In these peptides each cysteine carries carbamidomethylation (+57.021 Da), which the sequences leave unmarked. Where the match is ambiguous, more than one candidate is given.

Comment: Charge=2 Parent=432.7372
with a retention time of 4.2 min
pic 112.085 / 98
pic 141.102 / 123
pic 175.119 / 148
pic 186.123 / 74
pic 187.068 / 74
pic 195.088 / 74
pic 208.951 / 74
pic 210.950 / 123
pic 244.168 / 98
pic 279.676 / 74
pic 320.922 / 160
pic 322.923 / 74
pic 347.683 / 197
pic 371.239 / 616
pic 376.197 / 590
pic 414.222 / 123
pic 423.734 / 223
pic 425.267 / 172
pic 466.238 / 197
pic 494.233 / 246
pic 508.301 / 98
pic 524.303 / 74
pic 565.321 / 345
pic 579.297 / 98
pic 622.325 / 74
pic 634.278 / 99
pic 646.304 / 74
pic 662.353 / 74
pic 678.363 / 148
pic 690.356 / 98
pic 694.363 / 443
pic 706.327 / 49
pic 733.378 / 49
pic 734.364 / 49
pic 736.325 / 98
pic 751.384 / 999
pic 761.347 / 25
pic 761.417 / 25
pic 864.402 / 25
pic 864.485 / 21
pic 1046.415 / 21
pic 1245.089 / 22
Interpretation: IGEGHPVR (99%)
Modifications: none
Molecular formula: C37H61N13O11
Precursor mass error: -1.7 ppm
Backbone bonds with an ion: 6 of 7
Measured neutral mass: 863.460 Da
Order taken from the database: P6-V7
Peak annotations: 175.119 y(1); 195.088 int GH; 347.683 y(6)++; 371.239 y(3); 376.197 y(7)++; 423.734 precursor-H2O++; 466.238 a(5); 494.233 b(5); 508.301 y(4); 565.321 y(5); 690.356 b(7); 694.363 y(6); 733.378 y(7)-H2O; 734.364 y(7)-NH3; 751.384 y(7)

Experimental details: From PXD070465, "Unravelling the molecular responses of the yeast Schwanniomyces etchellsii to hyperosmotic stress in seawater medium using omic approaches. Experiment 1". Recorded for this sample: organism: Schwanniomyces etchellsii; strain: CECT 11406; material: yeast cells. Digestion enzyme: trypsin. MS instrument: TripleTOF 6600+.